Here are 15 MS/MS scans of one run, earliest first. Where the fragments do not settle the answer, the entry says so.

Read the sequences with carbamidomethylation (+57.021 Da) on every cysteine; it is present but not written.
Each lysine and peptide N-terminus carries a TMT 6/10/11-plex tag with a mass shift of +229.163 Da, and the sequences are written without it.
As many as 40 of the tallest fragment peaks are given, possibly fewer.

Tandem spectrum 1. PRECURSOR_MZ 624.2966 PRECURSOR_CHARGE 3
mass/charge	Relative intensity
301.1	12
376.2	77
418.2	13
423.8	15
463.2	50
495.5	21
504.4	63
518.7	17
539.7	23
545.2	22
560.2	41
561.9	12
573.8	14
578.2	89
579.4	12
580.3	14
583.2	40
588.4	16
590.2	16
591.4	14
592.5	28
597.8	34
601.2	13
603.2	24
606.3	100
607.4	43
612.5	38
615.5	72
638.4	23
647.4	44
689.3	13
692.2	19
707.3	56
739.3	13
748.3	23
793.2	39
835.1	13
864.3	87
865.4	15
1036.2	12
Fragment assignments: [(578.2, "y3"), (864.3, "b6"), (376.2, "y1"), (504.4, "y7 2+"), (707.3, "y4"), (463.2, "y2"), (647.4, "b10 2+"), (560.2, "y3-H2O"), (583.2, "b9 2+"), (793.2, "b5"), (603.2, "b3-H2O"), (539.7, "y8 2+"), (748.3, "b12 2+ or y12 2+"), (638.4, "b10-H2O 2+"), (692.2, "b4"), (518.7, "b8 2+"), (590.2, "y9 2+"), (423.8, "b6-H2O 2+"), (865.4, "b6 M+1"), (573.8, "b9-H2O 2+"), (689.3, "y4-H2O"), (418.2, "y5 2+"), (579.4, "y3 M+1")]
Ranked matches:
1. M(+15.99)EDATAN(+0.98)GQEDSK (0.90)
Order taken from the database: M1-A4, N7-G8

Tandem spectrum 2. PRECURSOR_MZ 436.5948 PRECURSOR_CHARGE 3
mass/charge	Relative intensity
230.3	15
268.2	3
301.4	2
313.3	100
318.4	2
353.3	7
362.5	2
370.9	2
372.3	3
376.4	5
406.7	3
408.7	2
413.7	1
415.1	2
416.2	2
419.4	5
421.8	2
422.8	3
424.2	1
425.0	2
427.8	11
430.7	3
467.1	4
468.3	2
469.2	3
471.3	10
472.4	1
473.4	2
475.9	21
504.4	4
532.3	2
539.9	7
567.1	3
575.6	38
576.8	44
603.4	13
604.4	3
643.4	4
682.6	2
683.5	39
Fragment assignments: [(603.4, "y4"), (471.3, "b3"), (353.3, "b5 2+"), (376.4, "y1"), (419.4, "y6 2+"), (504.4, "y8 2+"), (372.3, "b2"), (604.4, "y4 M+1"), (472.4, "b3 M+1")]
Ranked matches:
1. AAVPDAVGK plus a sodium ion in place of a proton (+21.982 Da), site not determined (0.40)
2. none of these (0.60)

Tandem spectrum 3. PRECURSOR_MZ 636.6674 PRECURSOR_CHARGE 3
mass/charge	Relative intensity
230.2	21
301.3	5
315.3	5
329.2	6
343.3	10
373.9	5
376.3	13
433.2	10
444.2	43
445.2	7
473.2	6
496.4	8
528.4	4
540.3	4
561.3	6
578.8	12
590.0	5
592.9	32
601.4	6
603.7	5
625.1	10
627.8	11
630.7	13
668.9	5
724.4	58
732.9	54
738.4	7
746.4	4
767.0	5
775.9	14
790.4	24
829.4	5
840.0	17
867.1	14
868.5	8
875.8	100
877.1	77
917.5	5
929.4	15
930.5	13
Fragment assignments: nothing assigned
Ranked matches: unknown

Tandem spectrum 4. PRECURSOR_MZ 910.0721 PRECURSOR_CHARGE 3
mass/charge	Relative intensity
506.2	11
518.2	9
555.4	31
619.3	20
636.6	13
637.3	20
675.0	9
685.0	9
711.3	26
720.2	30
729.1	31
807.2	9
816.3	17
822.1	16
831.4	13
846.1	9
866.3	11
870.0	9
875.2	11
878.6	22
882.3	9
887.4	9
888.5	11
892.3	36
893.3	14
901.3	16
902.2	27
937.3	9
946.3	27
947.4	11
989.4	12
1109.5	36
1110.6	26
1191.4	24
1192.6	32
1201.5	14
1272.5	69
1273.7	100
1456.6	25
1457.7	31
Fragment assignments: [(1272.5, "b8"), (1109.5, "b7"), (555.4, "b7 2+"), (720.2, "y7-NH3"), (946.3, "b6"), (1110.6, "b7 M+1"), (1456.6, "y14"), (1191.4, "y11"), (875.2, "b5"), (866.3, "b13 2+"), (947.4, "b6 M+1"), (882.3, "y8-H2O")]
Ranked matches:
1. EEEEEAYYPPAPPPYSETDSQA (0.60)
2. none of these (0.40)

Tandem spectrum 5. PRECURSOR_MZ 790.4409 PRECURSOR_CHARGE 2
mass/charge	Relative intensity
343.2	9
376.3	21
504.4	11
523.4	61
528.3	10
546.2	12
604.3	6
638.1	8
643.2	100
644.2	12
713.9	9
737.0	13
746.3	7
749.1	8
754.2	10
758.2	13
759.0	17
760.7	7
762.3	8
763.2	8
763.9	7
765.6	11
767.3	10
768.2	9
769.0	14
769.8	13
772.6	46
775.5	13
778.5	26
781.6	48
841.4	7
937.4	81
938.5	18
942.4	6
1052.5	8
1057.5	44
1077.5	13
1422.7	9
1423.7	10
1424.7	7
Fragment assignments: [(643.2, "b4"), (937.4, "y6"), (523.4, "y2"), (781.6, "parent-H2O 2+"), (1057.5, "b8"), (376.3, "y1"), (938.5, "y6 M+1"), (644.2, "b4 M+1"), (767.3, "y4"), (528.3, "b3"), (343.2, "b1"), (1052.5, "y7"), (942.4, "b7")]
Ranked matches:
1. LGQN(+0.98)GIEDFK (0.99)
Order taken from the database: G2-Q3, G5-I6

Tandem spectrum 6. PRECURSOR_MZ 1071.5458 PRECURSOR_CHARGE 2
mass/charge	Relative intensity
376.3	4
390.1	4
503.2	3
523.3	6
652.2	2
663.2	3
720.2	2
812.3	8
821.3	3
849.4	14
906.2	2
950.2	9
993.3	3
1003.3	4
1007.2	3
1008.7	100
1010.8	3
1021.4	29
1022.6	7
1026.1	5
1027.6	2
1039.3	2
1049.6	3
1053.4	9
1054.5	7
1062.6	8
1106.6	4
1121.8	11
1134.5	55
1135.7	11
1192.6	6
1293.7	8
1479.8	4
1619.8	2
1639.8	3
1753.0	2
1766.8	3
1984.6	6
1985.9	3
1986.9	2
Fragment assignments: [(1008.7, "y6"), (1134.5, "b8"), (1021.4, "b7"), (849.4, "b5"), (1121.8, "y7"), (950.2, "b6"), (1062.6, "parent-H2O 2+"), (1293.7, "y9"), (812.3, "y4"), (1022.6, "b7 M+1"), (523.3, "y2"), (1192.6, "y8"), (376.3, "y1"), (1479.8, "y11"), (1003.3, "b7-H2O"), (1106.6, "a8"), (390.1, "b1"), (503.2, "b2"), (1639.8, "y12"), (1766.8, "b13"), (663.2, "b3"), (821.3, "a5"), (1753.0, "y13"), (720.2, "b4"), (1619.8, "b12"), (652.2, "y3")]
Ranked matches:
1. CLCGETAIPVCEFK (0.99)
Order taken from the database: P9-V10

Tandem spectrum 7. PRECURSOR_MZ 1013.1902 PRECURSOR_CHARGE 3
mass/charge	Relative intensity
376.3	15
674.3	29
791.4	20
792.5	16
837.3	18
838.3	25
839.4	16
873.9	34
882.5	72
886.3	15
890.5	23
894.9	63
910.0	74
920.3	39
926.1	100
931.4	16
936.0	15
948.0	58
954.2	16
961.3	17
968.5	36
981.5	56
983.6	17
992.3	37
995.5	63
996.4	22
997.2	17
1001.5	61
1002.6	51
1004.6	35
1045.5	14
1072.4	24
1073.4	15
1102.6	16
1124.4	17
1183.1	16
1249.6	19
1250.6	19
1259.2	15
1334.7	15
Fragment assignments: [(910.0, "y14 2+"), (894.9, "b14 2+"), (1001.5, "y7"), (968.5, "b15 2+"), (674.3, "b4"), (1072.4, "b8"), (791.4, "y5"), (1249.6, "y9"), (837.3, "b13 2+"), (1124.4, "b18 2+"), (983.6, "y15 2+"), (1183.1, "y19 2+"), (1102.6, "y8"), (376.3, "y1"), (886.3, "b14-NH3 2+ or b14-H2O 2+"), (1073.4, "b8 M+1"), (1334.7, "b10")]
Ranked matches:
1. TLTEPSVDFN(+0.98)HSDDFTPISTVQK (0.90)
Order taken from the database: T1-E4, P5-D8, H11-D13, P17-I18, S19-Q22

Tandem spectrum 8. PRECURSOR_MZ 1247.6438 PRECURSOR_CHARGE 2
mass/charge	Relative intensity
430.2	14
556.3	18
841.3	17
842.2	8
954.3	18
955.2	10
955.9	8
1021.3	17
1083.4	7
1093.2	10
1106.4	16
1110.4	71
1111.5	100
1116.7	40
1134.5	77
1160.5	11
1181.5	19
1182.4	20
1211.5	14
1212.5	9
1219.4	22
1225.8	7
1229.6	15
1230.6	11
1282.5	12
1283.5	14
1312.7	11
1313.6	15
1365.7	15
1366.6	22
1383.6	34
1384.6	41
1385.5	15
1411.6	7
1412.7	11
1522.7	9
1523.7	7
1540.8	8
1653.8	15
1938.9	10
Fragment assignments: [(1110.4, "y10"), (1384.6, "b10"), (1366.6, "b10-H2O"), (1181.5, "y11"), (556.3, "y5"), (954.3, "b6"), (841.3, "b5"), (1313.6, "b9"), (1385.5, "b10 M+1"), (1653.8, "y15"), (430.2, "b2"), (1282.5, "y12"), (1938.9, "b15"), (955.2, "b6 M+1"), (1522.7, "y14-H2O"), (842.2, "b5 M+1"), (1540.8, "y14"), (1411.6, "y13"), (1083.4, "b7")]
Ranked matches:
1. EAPWQIQ(+0.98)ETAPPSSWPQVGR (0.55)
2. EAPWQIQETAPPSSWPQVGR selected as M+1 (0.30)

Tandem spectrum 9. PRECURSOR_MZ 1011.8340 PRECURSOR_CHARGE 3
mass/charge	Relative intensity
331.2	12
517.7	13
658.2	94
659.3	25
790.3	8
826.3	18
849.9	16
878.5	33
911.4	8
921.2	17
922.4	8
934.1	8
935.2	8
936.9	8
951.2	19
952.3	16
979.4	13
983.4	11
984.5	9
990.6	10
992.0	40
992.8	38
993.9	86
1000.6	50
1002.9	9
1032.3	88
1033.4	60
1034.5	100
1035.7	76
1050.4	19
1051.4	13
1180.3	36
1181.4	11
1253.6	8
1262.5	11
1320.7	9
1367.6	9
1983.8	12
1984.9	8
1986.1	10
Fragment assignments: [(1034.5, "b8"), (658.2, "y6"), (1032.3, "y10"), (1033.4, "y10 M+1"), (1000.6, "y19 2+"), (992.8, "b17-H2O 2+"), (878.5, "y8 or y17 2+"), (659.3, "y6 M+1"), (1050.4, "b18 2+"), (921.2, "b7"), (849.9, "y16 2+"), (517.7, "b8 2+"), (331.2, "b1"), (1983.8, "b17-H2O"), (1367.6, "y13"), (922.4, "b7 M+1"), (1984.9, "b17-H2O M+1"), (935.2, "y9"), (790.3, "b6")]
Ranked matches:
1. TPPPPAMIPM(+15.99)GPAYN(+0.98)GYPGGYPGDVDR (0.85)
2. none of these (0.15)
Order taken from the database: P2-A6, P9-G11, P12-Y14, N15-Y17, G19-Y21, P22-R27

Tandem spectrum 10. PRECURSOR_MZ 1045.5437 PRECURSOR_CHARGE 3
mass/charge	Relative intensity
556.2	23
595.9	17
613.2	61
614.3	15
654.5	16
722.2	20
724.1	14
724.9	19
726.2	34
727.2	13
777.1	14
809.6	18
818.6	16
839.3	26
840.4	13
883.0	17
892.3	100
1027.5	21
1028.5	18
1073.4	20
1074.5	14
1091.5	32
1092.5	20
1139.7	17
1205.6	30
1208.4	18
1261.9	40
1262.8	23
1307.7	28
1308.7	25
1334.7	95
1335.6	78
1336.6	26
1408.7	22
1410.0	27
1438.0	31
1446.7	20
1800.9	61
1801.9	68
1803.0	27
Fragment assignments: [(1334.7, "y13"), (1335.6, "y13 M+1"), (1801.9, "b15 M+1"), (613.2, "y6"), (1800.9, "b15"), (1261.9, "b22 2+"), (726.2, "y7"), (1307.7, "b10"), (839.3, "y8"), (1308.7, "b10 M+1"), (556.2, "y5"), (1408.7, "b11"), (1027.5, "b8-H2O"), (1446.7, "b26 2+"), (1208.4, "b9"), (818.6, "b14-H2O 2+"), (654.5, "b10 2+"), (614.3, "y6 M+1"), (727.2, "y7 M+1")]
Ranked matches:
1. NVIATETSYVTGSTM(+15.99)PPTTVILGPSQPQ (0.90)
Order taken from the database: N1-Y9, G12-M15, P16-V20, P24-Q26, P27-Q28

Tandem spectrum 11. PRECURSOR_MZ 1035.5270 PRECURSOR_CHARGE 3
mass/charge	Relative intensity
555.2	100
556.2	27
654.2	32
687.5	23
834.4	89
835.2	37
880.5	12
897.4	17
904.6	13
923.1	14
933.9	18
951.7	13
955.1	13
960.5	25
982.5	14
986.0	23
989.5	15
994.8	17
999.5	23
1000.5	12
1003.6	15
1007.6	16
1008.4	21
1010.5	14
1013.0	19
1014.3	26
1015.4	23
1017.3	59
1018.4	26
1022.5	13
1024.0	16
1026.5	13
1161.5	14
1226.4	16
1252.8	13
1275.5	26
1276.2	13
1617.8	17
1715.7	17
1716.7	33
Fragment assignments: [(555.2, "y5"), (834.4, "b5"), (835.2, "b5 M+1"), (654.2, "y6"), (1275.5, "b21 2+"), (687.5, "b4"), (1161.5, "b19 2+"), (1010.5, "b7-H2O"), (880.5, "y15 2+")]
Ranked matches:
1. ESQIFPPTTGGAELM(+15.99)CQDLEVPLLGR selected as M+1 (0.60)
2. none of these (0.40)

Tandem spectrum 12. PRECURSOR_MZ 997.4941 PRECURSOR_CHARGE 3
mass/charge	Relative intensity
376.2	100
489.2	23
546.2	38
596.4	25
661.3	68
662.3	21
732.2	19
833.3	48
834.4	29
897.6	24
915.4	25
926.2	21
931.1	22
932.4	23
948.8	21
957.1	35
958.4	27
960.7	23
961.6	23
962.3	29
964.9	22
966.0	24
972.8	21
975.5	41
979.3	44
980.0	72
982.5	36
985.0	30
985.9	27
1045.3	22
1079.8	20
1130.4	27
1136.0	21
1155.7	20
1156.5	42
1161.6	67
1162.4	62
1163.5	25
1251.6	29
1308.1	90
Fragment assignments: [(376.2, "y1"), (1308.1, "b21 2+"), (661.3, "y4"), (1161.6, "b8"), (1162.4, "b8 M+1"), (833.3, "y6"), (546.2, "y3"), (962.3, "b14 2+ or y15-H2O 2+"), (834.4, "y6 M+1"), (915.4, "y14 2+"), (897.6, "b13 2+"), (489.2, "y2"), (662.3, "y4 M+1"), (732.2, "y5")]
Ranked matches:
1. ALLDMDCLPYGWEEAYTADGIK selected as M+1 (0.90)
Order taken from the database: A1-L8, P9-E13, E14-Y16

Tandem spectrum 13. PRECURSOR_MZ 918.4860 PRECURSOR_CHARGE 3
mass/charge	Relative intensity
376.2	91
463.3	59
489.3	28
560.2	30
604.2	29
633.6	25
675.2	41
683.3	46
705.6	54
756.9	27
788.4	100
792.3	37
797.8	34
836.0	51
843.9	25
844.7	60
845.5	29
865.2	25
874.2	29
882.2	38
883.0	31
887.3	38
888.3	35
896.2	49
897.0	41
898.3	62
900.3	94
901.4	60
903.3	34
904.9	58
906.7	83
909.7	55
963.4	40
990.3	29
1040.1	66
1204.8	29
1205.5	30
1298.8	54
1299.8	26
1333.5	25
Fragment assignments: [(376.2, "y1"), (1040.1, "y16 2+"), (463.3, "y2"), (705.6, "y4"), (675.2, "b5"), (797.8, "b13 2+"), (1205.5, "y20 2+"), (874.2, "y13-NH3 2+"), (604.2, "b4"), (845.5, "b14-H2O 2+"), (990.3, "b8")]
Ranked matches:
1. DTGTAPFAPNLEEINNILESK with a sodium ion in place of a proton (+21.982 Da); the site is not settled (0.40)
2. none of these (0.60)

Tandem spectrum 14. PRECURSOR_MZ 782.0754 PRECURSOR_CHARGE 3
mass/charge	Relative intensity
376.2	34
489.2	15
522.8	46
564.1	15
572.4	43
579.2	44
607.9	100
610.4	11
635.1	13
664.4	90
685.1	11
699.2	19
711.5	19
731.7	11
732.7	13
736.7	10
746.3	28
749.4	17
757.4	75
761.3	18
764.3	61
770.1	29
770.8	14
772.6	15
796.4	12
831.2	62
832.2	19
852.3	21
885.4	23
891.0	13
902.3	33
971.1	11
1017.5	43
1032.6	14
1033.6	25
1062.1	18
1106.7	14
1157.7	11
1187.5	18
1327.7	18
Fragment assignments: [(607.9, "b10 2+"), (664.4, "b11 2+"), (757.4, "b13 2+"), (831.2, "y8"), (522.8, "b8 2+"), (1017.5, "y10"), (902.3, "y9"), (885.4, "y9-NH3"), (832.2, "y8 M+1"), (1062.1, "b19-H2O 2+"), (1187.5, "y12"), (1327.7, "b11"), (564.1, "y5"), (489.2, "b3"), (1106.7, "b20 2+"), (635.1, "y6"), (891.0, "b16 2+"), (971.1, "b17 2+"), (1157.7, "b9")]
Ranked matches:
1. STAPVMDLLGLDAPVACSIAN (0.90)
Order taken from the database: S1-A3, P4-L8, P14-V15, S18-A20

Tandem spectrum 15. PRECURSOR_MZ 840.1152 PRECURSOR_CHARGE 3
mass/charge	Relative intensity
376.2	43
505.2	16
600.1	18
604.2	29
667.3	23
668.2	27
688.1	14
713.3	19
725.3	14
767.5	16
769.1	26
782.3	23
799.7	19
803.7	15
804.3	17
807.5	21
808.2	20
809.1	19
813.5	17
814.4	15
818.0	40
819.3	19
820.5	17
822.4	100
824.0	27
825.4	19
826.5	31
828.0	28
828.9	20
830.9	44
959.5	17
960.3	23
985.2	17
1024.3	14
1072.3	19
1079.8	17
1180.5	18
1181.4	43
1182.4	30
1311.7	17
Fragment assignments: nothing assigned
Ranked matches: no reliable match

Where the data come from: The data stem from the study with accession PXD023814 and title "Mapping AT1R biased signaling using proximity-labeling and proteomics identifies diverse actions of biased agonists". The sample analysed here came from Homo sapiens. The study maps proteins near the angiotensin II type 1 receptor (AT1R) after stimulation with six ligands of different bias (full agonist, partial agonist, G protein-biased and beta-arrestin-biased agonists) at 90 s, 10 min and 60 min, using APEX peroxidase proximity labeling in receptor-overexpressing cells. Biotinylated proteins were enriched and quantified by multiplexed TMT proteomics, with four independent experiments per time point. Protease used: trypsin. Ions fragmented via CID. MS2 resolution: low (0.5 m/z tolerance).